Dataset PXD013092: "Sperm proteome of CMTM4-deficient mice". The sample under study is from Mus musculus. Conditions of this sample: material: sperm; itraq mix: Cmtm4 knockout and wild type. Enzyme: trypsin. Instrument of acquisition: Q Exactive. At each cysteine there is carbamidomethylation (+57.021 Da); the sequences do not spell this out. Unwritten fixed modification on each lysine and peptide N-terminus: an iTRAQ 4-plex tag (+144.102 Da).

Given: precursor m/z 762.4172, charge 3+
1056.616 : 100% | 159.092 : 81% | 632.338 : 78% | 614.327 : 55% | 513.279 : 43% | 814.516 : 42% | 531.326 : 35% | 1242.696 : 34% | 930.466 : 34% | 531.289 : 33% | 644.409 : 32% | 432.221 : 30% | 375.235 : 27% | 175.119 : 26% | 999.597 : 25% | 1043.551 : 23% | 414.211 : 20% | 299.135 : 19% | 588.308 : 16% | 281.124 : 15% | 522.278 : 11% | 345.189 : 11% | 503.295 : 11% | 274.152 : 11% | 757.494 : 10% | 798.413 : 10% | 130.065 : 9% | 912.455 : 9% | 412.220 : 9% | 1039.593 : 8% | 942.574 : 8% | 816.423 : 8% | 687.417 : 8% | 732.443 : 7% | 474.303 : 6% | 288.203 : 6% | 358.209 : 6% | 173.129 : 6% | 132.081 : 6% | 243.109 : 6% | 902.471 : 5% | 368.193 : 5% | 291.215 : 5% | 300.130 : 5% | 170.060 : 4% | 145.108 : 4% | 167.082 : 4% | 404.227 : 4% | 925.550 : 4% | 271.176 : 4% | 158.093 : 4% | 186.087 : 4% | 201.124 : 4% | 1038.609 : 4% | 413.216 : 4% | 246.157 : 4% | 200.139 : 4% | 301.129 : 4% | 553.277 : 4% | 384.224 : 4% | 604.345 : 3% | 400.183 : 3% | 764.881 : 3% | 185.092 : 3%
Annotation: 175.12: y1 +R; 288.20: y2 +I; 375.24: y3 +S; 474.30: y4 +V; 531.33: y5 +G; 644.41: y6 +L; 757.49: y7 +L; 814.52: y8 +G; 942.57: y9 +Q; 999.60: y10 +G; 1056.62: y11 +G; 1242.70: y12 +W; 274.15: b1 +E; 345.19: b2 +A; 432.22: b3 +S; 531.29: b4 +V; 632.34: b5 +T; 816.42: b7 +PS; 930.47: b8 +N; 1043.55: b9 +L; 158.09: y1-NH3; 271.18: y2-NH3; 358.21: y3-NH3; 925.55: y9-NH3; 1038.61: y11-H2O; 1039.59: y11-NH3; 414.21: b3-H2O; 513.28: b4-H2O; 614.33: b5-H2O; 798.41: b7-H2O; 912.46: b8-H2O; 246.16: a1; 404.23: a3; 503.30: a4; 604.35: a5; 902.47: a8; 167.08: int PS-H2O; 173.13: int VT-CO; 185.09: int PS; 186.09: int GQ; 201.12: int VT; 243.11: int GGQ; 281.12: int PSN-H2O; 299.14: int PSN; 300.13: int GGQG; 301.13: int WGG; 400.18: int TPSN; 412.22: int PSNL; 159.09: immonium W; 145.11: cleaved tag
Peptide call: EASVTPSNLWGGQGLLGVSIR (confidence 99%)
Modified residues: only the fixed ones
Monoisotopic mass: 2284.2297 Da
Bonds covered: 19 of 20
Precursor neutral mass: 2284.230 Da